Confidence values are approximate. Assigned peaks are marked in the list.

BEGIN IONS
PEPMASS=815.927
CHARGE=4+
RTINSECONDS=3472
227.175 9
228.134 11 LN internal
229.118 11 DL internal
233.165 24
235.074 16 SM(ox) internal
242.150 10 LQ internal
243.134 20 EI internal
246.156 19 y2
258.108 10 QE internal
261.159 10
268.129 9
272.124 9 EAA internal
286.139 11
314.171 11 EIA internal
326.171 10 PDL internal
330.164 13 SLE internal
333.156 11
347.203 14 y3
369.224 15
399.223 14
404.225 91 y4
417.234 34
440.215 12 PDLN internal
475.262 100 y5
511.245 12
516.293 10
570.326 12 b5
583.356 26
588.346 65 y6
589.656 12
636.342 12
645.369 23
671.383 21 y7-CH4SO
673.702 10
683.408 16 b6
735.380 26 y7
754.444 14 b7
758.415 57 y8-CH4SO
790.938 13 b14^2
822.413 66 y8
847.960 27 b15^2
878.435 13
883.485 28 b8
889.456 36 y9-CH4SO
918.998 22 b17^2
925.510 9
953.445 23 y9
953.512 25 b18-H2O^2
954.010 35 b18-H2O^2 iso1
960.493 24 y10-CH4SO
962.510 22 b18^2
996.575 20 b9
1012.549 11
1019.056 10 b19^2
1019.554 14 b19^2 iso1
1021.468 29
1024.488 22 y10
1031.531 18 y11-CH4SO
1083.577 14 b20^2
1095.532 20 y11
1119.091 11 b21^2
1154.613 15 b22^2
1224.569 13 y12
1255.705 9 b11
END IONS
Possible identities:
- AKLQEIAELKMPDLNAASLEAAMSM(ox)IAGTAR (0.99)
Intensity explained: 78%
Bond coverage: 21 of 30
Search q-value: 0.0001
Source protein: Large ribosomal subunit protein uL11 (rplK, C7G6S6)
Location: 103-133
Species: Roseburia intestinalis
Neutral mass: 3259.679 Da
Residues the ladder does not order: A1-E5, K10-M11, P12-L14, A30-R31

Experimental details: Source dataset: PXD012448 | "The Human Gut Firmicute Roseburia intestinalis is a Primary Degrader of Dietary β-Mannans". The sample was sourced from Roseburia intestinalis L1-82. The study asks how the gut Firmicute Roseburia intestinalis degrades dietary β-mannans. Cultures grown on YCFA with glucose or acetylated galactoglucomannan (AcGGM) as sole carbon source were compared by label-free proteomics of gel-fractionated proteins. Sample details: strain: L1-82; genome: PRJNA30005; medium: YCFA with 0.5% glucose; time: mid-exponential phase. Enzyme used for proteolysis: trypsin. Setup: Q Exactive, HCD.